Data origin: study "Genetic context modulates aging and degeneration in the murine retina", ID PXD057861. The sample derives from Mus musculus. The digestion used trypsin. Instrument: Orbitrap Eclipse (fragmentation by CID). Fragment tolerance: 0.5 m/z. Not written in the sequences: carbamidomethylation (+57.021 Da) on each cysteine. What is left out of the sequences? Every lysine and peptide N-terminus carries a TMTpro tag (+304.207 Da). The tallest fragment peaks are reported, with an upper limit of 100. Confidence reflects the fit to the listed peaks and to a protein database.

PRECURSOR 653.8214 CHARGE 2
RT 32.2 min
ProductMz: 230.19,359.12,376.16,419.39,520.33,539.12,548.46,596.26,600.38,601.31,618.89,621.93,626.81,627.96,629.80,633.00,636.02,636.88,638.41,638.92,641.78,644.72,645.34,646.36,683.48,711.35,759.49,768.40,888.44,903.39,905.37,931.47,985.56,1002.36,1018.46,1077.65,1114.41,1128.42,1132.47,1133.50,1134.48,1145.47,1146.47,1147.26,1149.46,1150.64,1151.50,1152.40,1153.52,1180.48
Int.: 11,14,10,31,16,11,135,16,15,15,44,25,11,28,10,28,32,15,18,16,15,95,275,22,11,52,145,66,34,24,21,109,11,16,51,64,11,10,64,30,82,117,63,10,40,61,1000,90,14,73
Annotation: 759.49 [y6+] | 888.44 [y7+ +E] | 419.39 [b1+ +N] | 548.46 [b2+ +E] | 711.35 [b3+ +Y] | 768.40 [b4+ +G] | 931.47 [b5+ +Y] | 1018.46 [b6+ +S] | 1132.47 [b7+ +N] | 520.33 [a2+] | 903.39 [a5+] | 644.72 [prec-H2O++] | 1133.50 [b7+ iso1]
Best hit: NEYGYSNR
Assignment confidence: very high, 99%
Mods: only the fixed ones
Molecular formula: C50[13C]7H84N14[15N]2O19
Theoretical neutral mass: 1305.6274 Da
Precursor error: +0.6 ppm
Explained intensity: 27%
Cleavages seen: 7 of 7
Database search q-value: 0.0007
Peptide ends: one end was not made by the enzyme
Stretches of unproven order: none